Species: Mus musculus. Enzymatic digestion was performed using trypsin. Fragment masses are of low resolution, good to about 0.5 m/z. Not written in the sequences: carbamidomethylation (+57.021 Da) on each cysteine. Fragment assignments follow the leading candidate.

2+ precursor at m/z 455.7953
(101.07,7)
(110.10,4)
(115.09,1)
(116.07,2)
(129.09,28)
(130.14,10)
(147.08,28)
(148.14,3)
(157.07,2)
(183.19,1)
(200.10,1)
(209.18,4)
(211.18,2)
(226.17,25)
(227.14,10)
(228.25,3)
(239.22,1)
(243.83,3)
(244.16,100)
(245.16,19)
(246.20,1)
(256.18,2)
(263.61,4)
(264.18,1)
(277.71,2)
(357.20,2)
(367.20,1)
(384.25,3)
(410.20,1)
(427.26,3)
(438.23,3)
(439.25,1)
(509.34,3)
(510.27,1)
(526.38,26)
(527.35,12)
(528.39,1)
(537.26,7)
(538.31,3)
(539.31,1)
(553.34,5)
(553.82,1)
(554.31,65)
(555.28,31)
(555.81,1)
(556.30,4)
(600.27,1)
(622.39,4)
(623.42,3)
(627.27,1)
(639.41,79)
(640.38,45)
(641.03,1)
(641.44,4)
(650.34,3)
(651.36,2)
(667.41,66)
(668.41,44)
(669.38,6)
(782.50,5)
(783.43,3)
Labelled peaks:
- y1, 147.08
- y2, 244.16
- y3, 357.20
- y5, 527.35
- b3, 384.25
- b5, 554.31
- b6, 667.41
- y2-H2O, 226.17
- y5-H2O, 509.34
- b4-NH3, 438.23
- b5-NH3, 537.26
- b6-NH3, 650.34
- a4, 427.26
- a5, 526.38
- a1 or y1-H2O, 129.09
- y5 iso1, 528.39
- b5 iso1, 555.28
Top hit: RVQAVIPK - 0.99
Modifications: none
Formula: C41H75N13O10
Mass error: +0.1 ppm
Backbone bonds with an ion: 4 of 7
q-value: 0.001
Protein: Pulmonary surfactant-associated protein B (Sftpb, P50405)
Protein positions: 208-215
Species: Mus musculus
Neutral mass: 909.576 Da